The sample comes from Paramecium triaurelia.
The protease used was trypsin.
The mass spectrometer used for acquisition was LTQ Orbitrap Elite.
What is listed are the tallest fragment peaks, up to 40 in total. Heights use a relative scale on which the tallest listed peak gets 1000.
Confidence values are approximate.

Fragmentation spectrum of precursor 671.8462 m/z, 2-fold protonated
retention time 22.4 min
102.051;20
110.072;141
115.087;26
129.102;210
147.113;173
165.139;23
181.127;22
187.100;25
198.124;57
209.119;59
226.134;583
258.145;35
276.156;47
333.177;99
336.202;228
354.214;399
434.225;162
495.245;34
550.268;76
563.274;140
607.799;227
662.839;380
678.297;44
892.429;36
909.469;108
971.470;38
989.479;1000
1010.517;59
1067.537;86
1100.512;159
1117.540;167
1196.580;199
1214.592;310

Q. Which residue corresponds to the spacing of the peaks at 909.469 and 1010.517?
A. Measured gap 101.048 versus residue mass 101.048: a match to threonine (T).

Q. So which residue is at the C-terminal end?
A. Lysine, i.e. K.

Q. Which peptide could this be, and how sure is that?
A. {"KPQPITDETGEK": "confident"}

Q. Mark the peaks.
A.
y1-H2O	129.102
y1	147.113
y2-H2O	258.145
y2	276.156
y3	333.177
b3-H2O	336.202
b3	354.214
y4	434.225
y9²⁺	495.245
y10-H2O²⁺	550.268
y11²⁺	607.799
p-H2O²⁺	662.839
y6	678.297
y8	892.429
b8	909.469
y9-H2O	971.470
y9	989.479
b9	1010.517
b10	1067.537
y10-NH3	1100.512
y10	1117.540
b11	1196.580
y11	1214.592